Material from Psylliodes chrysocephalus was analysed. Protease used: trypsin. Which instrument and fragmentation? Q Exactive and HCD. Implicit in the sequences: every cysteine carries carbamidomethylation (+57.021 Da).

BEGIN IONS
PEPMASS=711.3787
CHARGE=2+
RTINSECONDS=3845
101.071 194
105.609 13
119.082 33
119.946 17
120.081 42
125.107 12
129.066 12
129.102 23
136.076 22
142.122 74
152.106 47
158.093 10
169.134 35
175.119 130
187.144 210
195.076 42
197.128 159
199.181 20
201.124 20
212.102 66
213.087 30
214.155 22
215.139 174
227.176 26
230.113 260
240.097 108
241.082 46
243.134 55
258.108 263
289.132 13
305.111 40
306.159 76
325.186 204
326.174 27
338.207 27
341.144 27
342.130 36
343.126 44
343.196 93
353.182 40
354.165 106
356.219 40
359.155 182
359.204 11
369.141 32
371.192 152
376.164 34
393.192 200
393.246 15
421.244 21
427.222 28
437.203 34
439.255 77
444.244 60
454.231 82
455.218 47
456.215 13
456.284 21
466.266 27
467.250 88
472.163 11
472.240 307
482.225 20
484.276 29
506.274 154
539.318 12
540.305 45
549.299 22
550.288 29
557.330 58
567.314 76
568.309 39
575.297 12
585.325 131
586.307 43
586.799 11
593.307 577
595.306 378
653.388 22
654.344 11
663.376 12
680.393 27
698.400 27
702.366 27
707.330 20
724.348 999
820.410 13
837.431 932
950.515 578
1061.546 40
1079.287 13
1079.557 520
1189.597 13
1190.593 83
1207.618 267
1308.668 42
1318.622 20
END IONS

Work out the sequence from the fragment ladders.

The precursor, m/z 711.3787 with charge state 2+, has neutral mass 1420.743 Da.

y series, C-terminal residue first, counted from water plus a proton (19.018):
y1 175.119: +156.101 = R
y2 306.159: +131.040 = M
y3 393.192: +87.033 = S
y4 506.274: +113.082 = L/I
y5 593.307: +87.033 = S
y6 724.348: +131.041 = M
y7 837.431: +113.083 = L/I
y8 950.515: +113.084 = L/I
y9 1079.557: +129.042 = E
y10 1207.618: +128.061 = Q
y11 1308.668: +101.050 = T
How far from the last y ion to MH+? 113.08 = L/I

b series read N-terminus first; origin at a proton (1.007):
b2 215.139: +214.132 = tentatively L/I + T, order unknown
b3 343.196: +128.057 = Q
b4 472.240: +129.044 = E
b5 585.325: +113.085 = L/I

The matching peptide is LTQELLMSLSMR; 1420.742 Da is its calculated mass. Telling L from I takes more than these masses.

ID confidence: secure, 99%
Labelled peaks: 724.348 y6 | 837.431 y7 | 950.515 y8 | 593.307 y5 | 1079.557 y9 | 595.306 y10-H2O 2+ | 472.240 b4 | 1207.618 y10 | 258.108 QE internal | 230.113 TQ internal | 187.144 a2 | 325.186 b3-H2O | 393.192 y3 | 101.071 immonium Q | 359.155 TQE internal | 215.139 b2 | 197.128 b2-H2O | 506.274 y4 | 371.192 QEL internal | 585.325 b5 | 175.119 y1 | 240.097 QE-H2O internal | 354.165 y6-NH3 2+ | 343.196 b3 | 467.250 y8-NH3 2+ | 1190.593 y10-NH3 | 454.231 b4-H2O | 567.314 b5-H2O | 306.159 y2 | 212.102 TQ-H2O internal | 444.244 a4 | 557.330 a5 | 243.134 EL internal | 455.218 b4-NH3 | 1308.668 y11 | 356.219 ELL internal | 353.182 QEL-H2O internal | 1061.546 y9-H2O | 376.164 y3-NH3 | 484.276 QELL internal | 702.366 parent-H2O 2+ | 680.393 b6-H2O | 341.144 TQE-H2O internal | 326.174 b3-NH3 | 338.207 ELL-H2O internal | 227.176 LL internal | 199.181 LL-CO internal | 201.124 SL internal | 289.132 y2-NH3 | 820.410 y7-NH3 | 1189.597 y10-H2O | 575.297 y5-H2O | 158.093 y1-NH3